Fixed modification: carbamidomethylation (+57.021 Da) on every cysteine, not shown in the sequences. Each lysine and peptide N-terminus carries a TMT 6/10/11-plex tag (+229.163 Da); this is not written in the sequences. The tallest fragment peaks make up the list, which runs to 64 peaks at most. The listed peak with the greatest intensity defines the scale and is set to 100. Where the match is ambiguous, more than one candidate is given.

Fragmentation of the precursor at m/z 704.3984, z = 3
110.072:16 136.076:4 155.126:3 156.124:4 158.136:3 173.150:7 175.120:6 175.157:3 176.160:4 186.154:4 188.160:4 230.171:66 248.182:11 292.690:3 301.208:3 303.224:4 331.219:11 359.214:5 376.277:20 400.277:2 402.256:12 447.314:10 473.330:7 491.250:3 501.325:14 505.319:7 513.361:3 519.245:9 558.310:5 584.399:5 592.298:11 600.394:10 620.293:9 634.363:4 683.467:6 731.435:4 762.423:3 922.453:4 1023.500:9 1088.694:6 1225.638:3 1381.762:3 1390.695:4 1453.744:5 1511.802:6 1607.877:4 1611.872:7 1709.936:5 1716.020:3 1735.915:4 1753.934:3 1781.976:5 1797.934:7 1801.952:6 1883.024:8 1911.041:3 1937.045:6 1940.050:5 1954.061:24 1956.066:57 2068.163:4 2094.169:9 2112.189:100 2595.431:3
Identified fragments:
230.171,tag ion
376.277,y1
501.325,b3
402.256,b2
331.219,b1
600.394,b4
1023.500,y6
473.330,a3
505.319,y2
1511.802,y8
1088.694,b6
1709.936,y10
922.453,y5
634.363,y3
1735.915,b11
303.224,a1
731.435,b5
762.423,y4
ID: TAVVMKTCQEEK
Estimated confidence: confident, 99%
Modified residues: only the fixed ones | Calculated mass: 2110.1735 Da | Bonds covered: 11 of 11 | Protein match: Splicing factor 3B subunit 1 (SF3B1, O75533) | Protein positions: 958-969 | Stretches of unproven order: none

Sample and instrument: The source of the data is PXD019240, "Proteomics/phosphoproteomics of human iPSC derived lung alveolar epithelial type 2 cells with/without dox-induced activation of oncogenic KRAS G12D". The sample was obtained from Homo sapiens. Sample details: strain: iPSC line with NKX2-1 GFP and SFTPC tdTomato reporters; material: iPSC-derived alveolar epithelial type 2 cells; genotype: doxycycline-inducible KRAS G12D in AAVS1; extract: whole proteome; tmt mix: doxycycline vs vehicle. For digestion, trypsin was used. The spectra were recorded on Q Exactive HF-X. Note that fragments of known charge are reported as if singly charged.